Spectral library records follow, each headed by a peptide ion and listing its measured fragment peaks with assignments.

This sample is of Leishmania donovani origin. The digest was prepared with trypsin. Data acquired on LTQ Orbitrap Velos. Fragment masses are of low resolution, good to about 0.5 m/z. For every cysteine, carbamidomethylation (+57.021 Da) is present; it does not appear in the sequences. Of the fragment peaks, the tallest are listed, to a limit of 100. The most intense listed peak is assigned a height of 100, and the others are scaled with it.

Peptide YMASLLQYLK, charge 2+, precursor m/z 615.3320
- 218.99;28
- 220.18;3
- 254.01;1
- 260.26;2
- 266.99;35 <a(2)>
- 270.14;2
- 272.14;1
- 278.08;1
- 286.02;1
- 294.17;2
- 294.98;29 <b(2)>
- 297.16;1
- 349.12;1
- 361.23;1
- 366.08;6 <b(3)>
- 370.19;2
- 385.28;2
- 403.16;1
- 423.27;11 <y(3)>
- 427.22;2
- 431.29;1
- 433.30;1
- 435.17;4 <b(4)-H2O>
- 453.24;3 <b(4)>
- 459.22;4 <y(8)-H2O++>
- 468.33;2
- 477.21;9
- 487.23;1
- 503.18;2
- 508.16;1
- 530.23;1
- 533.41;3
- 538.24;4 <a(5)>
- 544.15;2
- 548.25;6 <b(5)-H2O>
- 551.29;24 <y(4)>
- 560.31;2
- 566.23;9 <b(5)>
- 575.18;2
- 579.43;2
- 583.73;2
- 585.30;1
- 588.36;1
- 624.30;1
- 633.37;2
- 644.38;2
- 661.41;6 <b(6)-H2O>
- 664.41;38 <y(5)>
- 679.37;5 <b(6)>
- 693.34;3
- 744.37;1
- 773.45;1
- 777.46;13 <y(6)>
- 784.05;1
- 789.36;3 <b(7)-H2O>
- 802.43;2
- 807.34;5 <b(7)>
- 816.27;1
- 860.46;4
- 864.51;30 <y(7)>
- 890.57;1
- 917.53;6 <y(8)-H2O>
- 935.47;100 <y(8)>
- 937.43;3
- 952.46;2 <b(8)-H2O>
- 970.45;3 <b(8)>
- 1003.50;2
- 1048.58;1
- 1065.48;6 <b(9)-H2O>
- 1083.46;8 <b(9)>
- 1116.40;1
Reliability: 0.90

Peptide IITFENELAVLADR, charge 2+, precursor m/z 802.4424
- 290.04;9 <y(2)>
- 314.24;5
- 342.98;5
- 355.00;6
- 361.10;27 <y(3)>
- 377.22;8
- 412.19;8
- 423.29;5
- 424.15;5
- 426.13;5
- 429.46;10
- 456.54;5
- 459.41;5
- 466.28;5
- 474.29;100 <y(4)>
- 485.02;7
- 491.17;5
- 492.26;5
- 495.26;5
- 562.47;6
- 573.39;68 <y(5)>
- 582.45;11
- 598.22;12
- 600.20;5
- 604.22;9 <b(5)>
- 605.53;5
- 621.45;6
- 637.40;11
- 639.54;6
- 642.28;9
- 644.39;80 <y(6)>
- 655.33;6
- 657.43;6
- 668.95;10
- 673.35;7
- 689.34;16 <y(12)++>
- 699.37;11
- 709.39;7
- 716.38;10
- 731.27;14
- 741.52;10
- 751.60;10
- 754.38;8
- 756.21;5
- 757.54;45 <y(7)>
- 763.41;6
- 766.50;19
- 772.41;6
- 774.43;18
- 812.49;7
- 813.18;6
- 829.48;27 <b(7)-H2O>
- 847.42;5 <b(7)>
- 848.39;9
- 854.27;5
- 857.38;5
- 864.30;6
- 886.59;23 <y(8)>
- 894.46;6
- 904.40;6
- 925.39;7
- 930.54;5
- 935.45;10
- 943.48;10 <b(8)-NH3>
- 956.48;5
- 960.51;22 <b(8)>
- 962.71;5
- 964.56;6
- 966.30;7
- 969.46;5
- 992.55;6
- 1000.40;56 <y(9)>
- 1014.50;10 <b(9)-NH3>
- 1015.27;10
- 1016.77;7
- 1024.24;7
- 1031.48;21 <b(9)>
- 1032.53;7 <b(9) iso1>
- 1047.39;10
- 1056.61;7
- 1065.90;5
- 1074.54;6
- 1089.51;10
- 1112.67;21 <b(10)-H2O or y(10)-NH3>
- 1129.56;12 <y(10)>
- 1130.63;45 <b(10)>
- 1131.46;7 <b(10) iso1>
- 1140.16;5
- 1207.63;8
- 1241.52;5
- 1243.73;18 <b(11)>
- 1276.76;19 <y(11)>
- 1296.64;7 <b(12)-H2O>
- 1314.79;14 <b(12)>
- 1340.39;19
- 1359.43;11
- 1377.67;52 <y(12)>
- 1378.68;7 <y(12) iso1>
- 1393.79;6
- 1579.64;9
Reliability: 0.99

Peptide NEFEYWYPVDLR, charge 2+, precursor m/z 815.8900
- 244.04;6 <b(2)>
- 249.07;4
- 274.03;3
- 288.18;17 <y(2)>
- 311.26;3
- 358.07;3
- 382.15;3
- 391.12;17 <b(3)>
- 403.23;6 <y(3)>
- 438.21;3
- 440.17;6
- 444.30;4
- 453.26;3
- 458.16;3
- 465.23;4
- 470.09;4
- 479.20;3
- 503.20;6 <b(4)-NH3>
- 511.74;3
- 516.25;4
- 518.24;3
- 520.21;5 <b(4)>
- 532.52;4
- 536.28;5
- 538.35;3
- 546.05;5
- 554.45;4
- 555.31;7
- 561.28;5
- 574.40;4
- 581.18;4
- 593.28;3
- 599.31;100 <y(5)>
- 600.34;7 <y(5) iso1>
- 604.08;3
- 606.28;4
- 621.42;3
- 626.24;9
- 634.20;4
- 638.34;5
- 648.30;7
- 651.64;4
- 656.05;4
- 661.30;7
- 666.30;10 <b(5)-NH3>
- 668.40;4
- 683.26;12 <b(5)>
- 685.35;3
- 688.24;3
- 700.41;3
- 737.42;4
- 739.50;5
- 741.45;10
- 755.28;3
- 761.30;3
- 762.45;94 <y(6)>
- 763.51;10 <y(6) iso1>
- 776.33;3
- 789.39;5
- 824.35;5
- 834.35;3
- 851.41;3 <b(6)-H2O>
- 852.37;13 <b(6)-NH3>
- 853.16;3
- 869.33;20 <b(6)>
- 870.52;6 <b(6) iso1>
- 873.51;4
- 884.19;4
- 895.44;5
- 916.84;6
- 918.41;4
- 927.31;3
- 948.47;68 <y(7)>
- 955.52;4
- 964.60;8
- 1004.51;5
- 1007.98;3
- 1015.29;16 <b(7)-NH3>
- 1029.44;3
- 1032.41;35 <b(7)>
- 1033.26;5 <b(7) iso1>
- 1042.43;5
- 1046.39;4
- 1078.60;3
- 1110.41;5
- 1111.47;39 <y(8)>
- 1112.42;5
- 1126.39;4
- 1158.69;6
- 1160.38;3
- 1211.53;3 <b(9)-NH3>
- 1223.62;7 <y(9)-NH3>
- 1240.64;14 <y(9)>
- 1330.86;5
- 1343.61;7 <b(10)>
- 1372.13;4
- 1387.61;21 <y(10)>
- 1455.70;5
- 1505.31;3
- 1607.81;3
Reliability: 0.99